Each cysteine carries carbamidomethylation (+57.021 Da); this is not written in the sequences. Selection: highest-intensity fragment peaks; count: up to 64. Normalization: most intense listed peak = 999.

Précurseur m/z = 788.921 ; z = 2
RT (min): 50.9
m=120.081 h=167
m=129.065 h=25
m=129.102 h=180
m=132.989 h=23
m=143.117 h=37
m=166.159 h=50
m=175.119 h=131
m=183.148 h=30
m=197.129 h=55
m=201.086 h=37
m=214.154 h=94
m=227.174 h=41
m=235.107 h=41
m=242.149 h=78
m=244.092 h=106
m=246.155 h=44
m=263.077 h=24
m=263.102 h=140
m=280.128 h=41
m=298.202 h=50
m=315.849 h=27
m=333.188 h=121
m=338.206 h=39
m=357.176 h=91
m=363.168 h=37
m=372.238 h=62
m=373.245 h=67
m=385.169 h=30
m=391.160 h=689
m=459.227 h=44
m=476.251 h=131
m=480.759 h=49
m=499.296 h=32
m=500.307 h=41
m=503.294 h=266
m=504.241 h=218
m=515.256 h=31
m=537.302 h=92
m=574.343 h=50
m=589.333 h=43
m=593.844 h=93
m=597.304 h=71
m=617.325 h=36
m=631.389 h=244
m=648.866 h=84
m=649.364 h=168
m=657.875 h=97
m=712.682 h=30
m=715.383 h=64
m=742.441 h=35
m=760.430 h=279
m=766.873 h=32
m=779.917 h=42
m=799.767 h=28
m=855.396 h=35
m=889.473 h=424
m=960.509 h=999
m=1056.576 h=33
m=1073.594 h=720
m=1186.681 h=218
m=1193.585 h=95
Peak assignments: 120.081 imm. F; 175.119 y1; 201.086 internal-AE; 214.154 internal-QL-28; 227.174 internal-LL; 235.107 a2; 242.149 internal-QL; 244.092 internal-DQ; 246.155 y2; 263.102 b2; 333.188 y3; 357.176 internal-DQL; 363.168 a3; 391.160 b3; 476.251 a4; 480.759 y9^2+; 503.294 y5; 504.241 b4; 537.302 y10^2+; 589.333 a5; 593.844 y11^2+; 617.325 b5; 631.389 y6; 648.866 y12-18^2+; 649.364 y12-17^2+; 657.875 y12^2+; 715.383 y13^2+; 760.430 y7; 779.917 prec-18^2+; 889.473 y8; 960.509 y9; 1056.576 y10-17; 1073.594 y10; 1186.681 y11
Proposed peptide: FDQLLAEEKGISAR, probability 99%
Formula: C69H113N19O23
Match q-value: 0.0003
Protein match: Myosin-10 (Myh10, Q61879)
Residues: 1453-1466

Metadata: Sample organism: Mus musculus. Conditions of this sample: strain: C57BL/6; material: forebrain; time: postnatal day 0; genotype: wild type; treatment: Ythdf2 antibody pull-down; extract: co-immunoprecipitation, in-gel digest. The protein sample was treated with trypsin for digestion. For these measurements the instrument was Q Exactive Plus and fragmentation was done by HCD.